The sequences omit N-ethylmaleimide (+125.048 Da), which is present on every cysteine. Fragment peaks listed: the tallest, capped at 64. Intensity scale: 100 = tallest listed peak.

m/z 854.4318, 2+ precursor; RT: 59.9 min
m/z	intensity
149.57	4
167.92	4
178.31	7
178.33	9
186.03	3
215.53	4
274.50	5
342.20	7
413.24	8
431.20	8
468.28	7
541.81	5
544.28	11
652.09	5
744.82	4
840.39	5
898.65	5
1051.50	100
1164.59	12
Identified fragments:
1051.50,y11
1164.59,y12
342.20,b3
413.24,b4
544.28,b5
Leading candidate: LLDAMIPSASSSTSTAR
Match probability: 0.90
Mods: none; Formula: C70H122N20O27S; Calculated monoisotopic mass: 1706.8509 Da; Intensity explained: 65%; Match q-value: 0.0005; Protein: Selenoprotein O (FGENESH: predicted gene_1.331, A0A0K3C7L9); Position in protein: 587-603; Species: Rhodotorula toruloides; Measured neutral mass: 1706.849 Da; Order not fixed by the main ion series: L1-D3, P7-R17

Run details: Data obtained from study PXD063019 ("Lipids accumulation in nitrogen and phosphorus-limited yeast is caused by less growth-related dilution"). The study's record names Yarrowia lipolytica and Rhodotorula toruloides. Sample details: strain: IFO0880; material: cells; method: label-free data-dependent acquisition, Orbitrap Fusion Lumos. Proteolysis: trypsin. The data were collected using HCD fragmentation.